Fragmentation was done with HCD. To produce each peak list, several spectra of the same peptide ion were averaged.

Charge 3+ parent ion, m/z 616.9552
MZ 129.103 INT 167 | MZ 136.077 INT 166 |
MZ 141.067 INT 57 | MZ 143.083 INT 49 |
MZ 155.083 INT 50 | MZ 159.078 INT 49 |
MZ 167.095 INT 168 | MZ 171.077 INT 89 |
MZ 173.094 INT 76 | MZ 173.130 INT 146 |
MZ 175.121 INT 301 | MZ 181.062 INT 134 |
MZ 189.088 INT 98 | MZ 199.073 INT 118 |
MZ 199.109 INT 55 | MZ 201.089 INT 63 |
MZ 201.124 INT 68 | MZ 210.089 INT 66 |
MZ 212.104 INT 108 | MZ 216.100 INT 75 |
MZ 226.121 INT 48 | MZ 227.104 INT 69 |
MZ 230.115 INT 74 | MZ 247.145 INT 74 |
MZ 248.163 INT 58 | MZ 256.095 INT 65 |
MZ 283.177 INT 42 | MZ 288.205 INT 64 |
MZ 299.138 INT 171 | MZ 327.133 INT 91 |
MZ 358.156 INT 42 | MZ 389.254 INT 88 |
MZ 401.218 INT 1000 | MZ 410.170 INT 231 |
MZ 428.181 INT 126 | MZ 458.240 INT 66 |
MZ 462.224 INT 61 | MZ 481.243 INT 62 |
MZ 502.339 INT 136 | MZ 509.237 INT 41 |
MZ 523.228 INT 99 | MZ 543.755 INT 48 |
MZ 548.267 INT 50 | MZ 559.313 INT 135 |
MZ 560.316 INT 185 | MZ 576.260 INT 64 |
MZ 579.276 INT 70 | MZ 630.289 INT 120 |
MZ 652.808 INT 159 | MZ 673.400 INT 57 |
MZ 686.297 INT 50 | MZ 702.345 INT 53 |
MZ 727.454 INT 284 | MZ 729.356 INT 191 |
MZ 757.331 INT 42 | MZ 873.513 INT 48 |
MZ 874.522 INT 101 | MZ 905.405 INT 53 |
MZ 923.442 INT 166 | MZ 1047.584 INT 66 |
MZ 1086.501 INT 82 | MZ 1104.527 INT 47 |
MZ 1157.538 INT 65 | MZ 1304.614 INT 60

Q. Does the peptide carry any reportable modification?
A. Yes. To be listed: carbamidomethylation on H10.

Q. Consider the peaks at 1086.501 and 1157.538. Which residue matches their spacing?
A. Spacing 71.037 -> alanine (A), residue mass 71.037.

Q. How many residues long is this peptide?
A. It has 16 residues.

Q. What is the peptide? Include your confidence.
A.
- ESGATVFAYH(+57.02)VNDPER | 99%

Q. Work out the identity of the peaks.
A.
136.08,Imm-Y
155.08,internal-AT-H2O
173.09,internal-AT
173.13,internal-TV-CO
175.12,y1
189.09,a2
199.07,b2-H2O
199.11,internal-PE-CO
201.12,internal-TV
212.10,internal-GAT-H2O
216.10,internal-SGA
227.10,internal-PE
230.12,internal-GAT
247.15,internal-VF
256.10,b3-H2O
327.13,b4-H2O
358.16,internal-YH(+57.02)
401.22,y3
428.18,b5-H2O
462.22,y7^2
481.24,internal-VFAY
523.23,internal-H(+57.02)VND
543.76,y8^2
576.26,internal-FAYH(+57.02)
579.28,y9^2
630.29,y5
652.81,y10^2
702.35,y11^2
729.36,y6
923.44,y7
1086.50,y8
1157.54,y9
1304.61,y10